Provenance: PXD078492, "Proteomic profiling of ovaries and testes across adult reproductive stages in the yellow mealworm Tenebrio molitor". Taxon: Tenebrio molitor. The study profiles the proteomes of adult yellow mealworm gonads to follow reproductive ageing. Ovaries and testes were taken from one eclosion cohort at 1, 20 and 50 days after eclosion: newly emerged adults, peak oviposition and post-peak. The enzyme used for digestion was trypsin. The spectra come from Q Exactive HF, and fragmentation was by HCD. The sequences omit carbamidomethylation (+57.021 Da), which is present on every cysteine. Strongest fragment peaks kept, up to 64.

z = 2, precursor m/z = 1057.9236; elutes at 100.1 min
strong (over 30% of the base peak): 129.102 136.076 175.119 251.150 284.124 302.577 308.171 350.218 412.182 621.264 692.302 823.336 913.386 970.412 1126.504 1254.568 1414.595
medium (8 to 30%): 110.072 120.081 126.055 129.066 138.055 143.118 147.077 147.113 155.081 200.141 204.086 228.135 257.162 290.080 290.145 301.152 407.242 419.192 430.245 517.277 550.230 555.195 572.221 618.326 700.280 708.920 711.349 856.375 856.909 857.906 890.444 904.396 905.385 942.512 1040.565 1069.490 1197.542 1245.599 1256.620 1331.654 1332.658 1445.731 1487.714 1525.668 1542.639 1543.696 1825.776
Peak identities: 120.081 -> F immonium, 129.066 -> internal-GA, 155.081 -> internal-PG, 175.119 -> y1+, 228.135 -> internal-AGV, 284.124 -> internal-PGE, 290.080 -> b2+, 290.145 -> y2+, 412.182 -> internal-PGEQ, 419.192 -> y3+, 550.230 -> y4+, 555.195 -> b5-H2O+, 621.264 -> y5+, 692.302 -> y6+, 823.336 -> y7+, 904.396 -> y17-H2O++, 913.386 -> y17++, 970.412 -> y8+, 1069.490 -> y9+, 1126.504 -> y10+, 1197.542 -> y11+, 1254.568 -> y12+, 1414.595 -> y13+, 1542.639 -> y14+, 1825.776 -> y17+
Likeliest peptide: ECPGEQCGAGVFMAAMEDR (very strong, 99%)
Modified residues: only the fixed ones; Molecular formula: C84H131N25O31S4; Calculated mass: 2113.8326 Da; Bond coverage: 15 of 18; Protein: Ribosome biogenesis protein NSA2 homolog (GEV33_003350, A0A8J6LFD8); Protein positions: 373-391; Organism: Tenebrio molitor; Precursor neutral mass: 2113.833 Da